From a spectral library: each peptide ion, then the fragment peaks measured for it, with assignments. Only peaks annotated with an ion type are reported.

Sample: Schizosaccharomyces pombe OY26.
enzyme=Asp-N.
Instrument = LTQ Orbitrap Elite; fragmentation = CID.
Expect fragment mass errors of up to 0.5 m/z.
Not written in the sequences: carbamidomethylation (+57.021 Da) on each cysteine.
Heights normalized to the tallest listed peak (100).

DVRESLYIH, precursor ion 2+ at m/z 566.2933
```
269.3 / 7% (y2)
509.0 / 100% (y8^2)
587.3 / 6% (b5)
632.7 / 21% (y5)
683.4 / 10% (b6-NH3)
700.6 / 13% (b6)
863.5 / 28% (b7)
864.4 / 12% (b7+i)
948.6 / 8% (a8)
976.5 / 61% (b8)
977.5 / 27% (b8+i)
```
ID confidence: 0.99

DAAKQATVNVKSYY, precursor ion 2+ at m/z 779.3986
```
496.2 / 33% (b5-H2O)
514.3 / 46% (b5)
560.3 / 100% (y4)
585.3 / 23% (b6)
607.5 / 59% (b12^2)
659.3 / 27% (y5)
686.5 / 40% (y12^2 or b7)
722.0 / 79% (y13^2)
899.5 / 31% (b9)
973.5 / 39% (y8)
980.6 / 26% (b10-H2O)
981.5 / 41% (b10-NH3)
998.5 / 62% (b10)
999.5 / 26% (b10+i)
1044.5 / 52% (y9)
1126.7 / 37% (b11)
1155.5 / 29% (y10-NH3)
1172.7 / 29% (y10)
```
ID confidence: 0.99

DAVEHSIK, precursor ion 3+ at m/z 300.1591
```
159.1 / 14% (a2)
187.1 / 21% (b2)
307.2 / 11% (y5^2)
356.8 / 100% (y6^2)
```
ID confidence: 0.99

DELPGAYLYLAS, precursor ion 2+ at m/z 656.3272
```
245.2 / 35% (b2)
358.2 / 40% (b3)
565.2 / 9% (b6-H2O)
566.3 / 60% (y5)
567.4 / 13% (y5+i)
583.3 / 83% (b6)
584.2 / 17% (b6+i)
729.4 / 84% (y6)
746.3 / 51% (b7)
747.4 / 15% (b7+i)
859.5 / 48% (b8)
860.5 / 17% (b8+i)
954.5 / 100% (y9)
955.7 / 26% (y9+i)
1022.5 / 12% (b9)
1135.6 / 30% (b10)
```
ID confidence: 0.99

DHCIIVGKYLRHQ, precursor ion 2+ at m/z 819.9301
```
253.1 / 9% (b2)
284.2 / 3% (y2)
395.3 / 4% (b3-H2O)
413.2 / 20% (b3)
440.2 / 6% (y3)
498.3 / 4% (a4)
508.4 / 5% (b4-H2O)
526.2 / 19% (b4)
553.4 / 8% (y4)
611.3 / 4% (a5)
621.3 / 8% (b5-H2O)
639.3 / 25% (b5)
640.3 / 7% (b5+i)
694.0 / 17% (y11^2)
716.4 / 26% (y5)
717.4 / 10% (y5+i)
720.5 / 4% (b6-H2O)
738.5 / 29% (b6)
747.1 / 18% (b12^2)
762.7 / 100% (y12^2)
844.5 / 13% (y6)
901.5 / 65% (y7)
902.6 / 28% (y7+i)
923.5 / 5% (b8)
1000.6 / 41% (y8)
1001.6 / 17% (y8+i)
1068.6 / 5% (b9-H2O)
1113.7 / 27% (y9)
1114.7 / 16% (y9+i)
1226.9 / 11% (y10)
1227.8 / 8% (y10+i)
1355.8 / 5% (b11)
1356.8 / 4% (b11+i)
1386.9 / 6% (y11)
1387.8 / 4% (y11+i)
```
ID confidence: 0.99

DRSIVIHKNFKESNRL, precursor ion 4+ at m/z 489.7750
```
402.1 / 32% (y3)
447.3 / 100% (b11^3 or y7^2)
454.2 / 26% (b4-H2O)
463.1 / 94% (y11^3)
568.5 / 64% (y9^2)
571.4 / 76% (b5)
572.5 / 25% (b5+i)
605.8 / 16% (b10^2)
618.4 / 69% (y5)
637.3 / 97% (y10^2)
684.4 / 54% (b6)
685.4 / 22% (b6+i)
693.4 / 17% (y11^2)
```
ID confidence: 0.99